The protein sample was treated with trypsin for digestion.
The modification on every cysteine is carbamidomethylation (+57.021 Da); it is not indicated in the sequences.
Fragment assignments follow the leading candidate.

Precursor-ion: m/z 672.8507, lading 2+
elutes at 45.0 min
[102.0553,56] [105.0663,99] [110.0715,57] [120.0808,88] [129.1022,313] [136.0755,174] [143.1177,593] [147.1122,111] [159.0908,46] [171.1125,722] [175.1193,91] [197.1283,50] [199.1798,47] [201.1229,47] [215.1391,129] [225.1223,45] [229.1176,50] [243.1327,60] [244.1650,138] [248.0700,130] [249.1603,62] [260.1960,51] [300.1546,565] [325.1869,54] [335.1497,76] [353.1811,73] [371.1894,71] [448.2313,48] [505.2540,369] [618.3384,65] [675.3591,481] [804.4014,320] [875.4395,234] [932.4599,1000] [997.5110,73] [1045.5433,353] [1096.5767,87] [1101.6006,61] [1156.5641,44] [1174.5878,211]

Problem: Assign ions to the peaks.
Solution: {"y1": 175.1193, "y2": 335.1497, "y3": 448.2313, "y4": 505.2540, "y5": 618.3384, "y6": 675.3591, "y7": 804.4014, "y8": 875.4395, "y9": 932.4599, "y10": 1045.5433, "y11": 1174.5878, "b2": 171.1125, "b3": 300.1546, "a2": 143.1177, "int. VE-CO": 201.1229, "int. EL-CO": 215.1391, "int. EL-H2O": 225.1223, "int. VE": 229.1176, "int. EL": 243.1327, "int. ELGA": 371.1894, "imm(E)": 102.0553}

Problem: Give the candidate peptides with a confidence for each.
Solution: {"AVELGAEGIGLCR": "99%"}